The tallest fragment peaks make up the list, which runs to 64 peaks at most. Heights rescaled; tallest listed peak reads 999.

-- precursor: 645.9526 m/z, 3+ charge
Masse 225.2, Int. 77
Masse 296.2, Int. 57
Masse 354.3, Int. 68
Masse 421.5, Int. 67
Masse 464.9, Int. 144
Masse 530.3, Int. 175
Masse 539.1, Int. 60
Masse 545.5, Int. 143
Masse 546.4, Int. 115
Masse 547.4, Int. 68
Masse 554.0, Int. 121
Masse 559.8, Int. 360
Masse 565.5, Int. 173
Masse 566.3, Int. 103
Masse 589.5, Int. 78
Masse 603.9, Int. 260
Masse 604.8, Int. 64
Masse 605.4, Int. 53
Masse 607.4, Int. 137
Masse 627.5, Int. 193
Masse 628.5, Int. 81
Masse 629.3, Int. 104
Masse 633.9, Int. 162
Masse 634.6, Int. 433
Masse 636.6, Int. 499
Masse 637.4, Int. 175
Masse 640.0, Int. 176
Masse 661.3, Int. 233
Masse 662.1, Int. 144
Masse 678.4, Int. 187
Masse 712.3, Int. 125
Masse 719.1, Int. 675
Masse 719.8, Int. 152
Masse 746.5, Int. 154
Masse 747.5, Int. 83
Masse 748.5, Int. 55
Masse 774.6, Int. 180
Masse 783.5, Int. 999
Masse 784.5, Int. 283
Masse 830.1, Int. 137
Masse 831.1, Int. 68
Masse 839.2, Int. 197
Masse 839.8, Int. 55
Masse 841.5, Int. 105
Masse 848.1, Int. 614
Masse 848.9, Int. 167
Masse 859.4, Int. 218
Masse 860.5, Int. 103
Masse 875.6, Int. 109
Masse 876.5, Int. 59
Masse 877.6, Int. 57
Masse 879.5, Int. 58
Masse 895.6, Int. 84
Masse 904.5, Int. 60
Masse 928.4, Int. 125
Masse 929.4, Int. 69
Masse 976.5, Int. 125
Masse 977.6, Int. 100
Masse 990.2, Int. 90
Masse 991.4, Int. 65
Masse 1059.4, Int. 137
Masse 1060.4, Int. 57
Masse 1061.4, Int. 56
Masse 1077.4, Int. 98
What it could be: {"QLEEDDFMSYASMNKK": "99%"}
PTMs: none; Matched intensity: 51%; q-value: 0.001; Neutral mass: 1934.836 Da; Order not fixed by the main ion series: S12-K16
Interpreted peaks: y5 (607.4) | y6 (678.4) | y7 (841.5) | y7++ (421.5) | y8 (928.4) | y8++ (464.9) | y9 (1059.4) | y9++ (530.3) | y10++ (603.9) | y12++ (719.1) | y13++ (783.5) | y14++ (848.1) | y15++ (904.5) | y14-H2O+++ (559.8) | b2-NH3 (225.2) | b6-H2O (712.3) | b7-H2O (859.4) | y11++ or y6-NH3 (661.3) | b13++ or y13-H2O++ (774.6) | b15++ or y15-H2O++ (895.6) | parent-H2O+++ (640.0) | b7-H2O 13C (860.5) | y8 13C (929.4) | y9 13C (1060.4)

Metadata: The study covers Bathymodiolus thermophilus and Bathymodiolus azoricus. Conditions of this sample: material: gill tissue. For digestion, trypsin was used. Fragments were measured at unit resolution, so match them within 0.5 m/z.